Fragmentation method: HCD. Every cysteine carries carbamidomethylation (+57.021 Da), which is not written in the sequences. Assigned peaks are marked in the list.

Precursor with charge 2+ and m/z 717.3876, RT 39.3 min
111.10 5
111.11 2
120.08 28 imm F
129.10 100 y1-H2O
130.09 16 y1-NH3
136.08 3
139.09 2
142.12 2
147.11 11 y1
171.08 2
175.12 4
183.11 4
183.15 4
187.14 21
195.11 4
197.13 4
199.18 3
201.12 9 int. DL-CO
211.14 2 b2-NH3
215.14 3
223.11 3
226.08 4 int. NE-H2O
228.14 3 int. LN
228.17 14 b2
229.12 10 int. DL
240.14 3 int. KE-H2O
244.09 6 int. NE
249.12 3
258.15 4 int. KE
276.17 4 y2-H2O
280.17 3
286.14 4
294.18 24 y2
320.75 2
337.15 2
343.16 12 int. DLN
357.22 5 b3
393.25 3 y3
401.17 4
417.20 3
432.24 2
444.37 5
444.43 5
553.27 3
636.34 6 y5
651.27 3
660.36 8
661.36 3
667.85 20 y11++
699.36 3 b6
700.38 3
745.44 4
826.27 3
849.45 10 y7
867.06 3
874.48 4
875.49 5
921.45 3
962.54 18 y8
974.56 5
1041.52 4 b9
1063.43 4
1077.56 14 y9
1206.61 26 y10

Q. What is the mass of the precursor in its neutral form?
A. First m/z − 1.00728, then × 2: 1432.761 Da.

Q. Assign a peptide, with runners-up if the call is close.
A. VKEDLNVNEVFK (prob. 0.99)

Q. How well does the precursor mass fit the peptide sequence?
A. The calculated m/z is 717.3854, so the error is +3.1 ppm.

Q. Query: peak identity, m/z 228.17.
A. At m/z 228.17 the ion is b2, which denotes the first 2 residues (VK), charge 1+.